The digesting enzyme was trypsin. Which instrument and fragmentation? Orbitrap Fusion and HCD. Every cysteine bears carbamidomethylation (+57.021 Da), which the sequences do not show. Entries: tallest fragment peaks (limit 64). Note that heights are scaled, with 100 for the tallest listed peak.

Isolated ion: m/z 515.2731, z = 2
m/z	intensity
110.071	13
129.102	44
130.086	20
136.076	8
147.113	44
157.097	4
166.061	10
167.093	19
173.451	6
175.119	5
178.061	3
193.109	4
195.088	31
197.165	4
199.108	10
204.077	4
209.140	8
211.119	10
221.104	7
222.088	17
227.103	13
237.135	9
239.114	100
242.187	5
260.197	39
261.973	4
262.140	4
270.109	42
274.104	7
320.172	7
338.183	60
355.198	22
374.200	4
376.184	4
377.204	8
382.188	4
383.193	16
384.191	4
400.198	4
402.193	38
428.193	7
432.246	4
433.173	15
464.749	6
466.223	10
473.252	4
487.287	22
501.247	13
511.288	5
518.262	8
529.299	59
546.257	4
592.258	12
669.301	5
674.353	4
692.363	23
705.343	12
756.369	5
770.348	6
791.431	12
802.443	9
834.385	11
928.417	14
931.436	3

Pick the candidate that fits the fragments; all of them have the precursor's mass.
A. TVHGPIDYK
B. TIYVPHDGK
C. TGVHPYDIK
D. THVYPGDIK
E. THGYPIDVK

Chosen: D (THVYPGDIK). The matched b and y ions number 4 for A, 2 for B, 4 for C, 11 for D and 4 for E.

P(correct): 99%
Peak identities:
147.113,y1+
260.197,y2+
432.246,y4+
529.299,y5+
692.363,y6+
791.431,y7+
464.749,y8++
239.114,b2+
338.183,b3+
501.247,b4+
770.348,b7+
129.102,y1-H2O+
130.086,y1-NH3+
242.187,y2-H2O+
511.288,y5-H2O+
674.353,y6-H2O+
221.104,b2-H2O+
320.172,b3-H2O+
211.119,a2+
473.252,a4+
209.140,HV-CO internal
237.135,HV internal
270.109,PGD internal
383.193,PGDI internal
400.198,HVY internal
433.173,YPGD internal
110.071,imm H
136.076,imm Y
Likely interfering peptide: VPEISENDK, 2+, precursor 515.76. Ions: y2+ 262.140, y3+ 376.184, y5+ 592.258, y6+ 705.343, y7+ 834.385, y8+ 931.436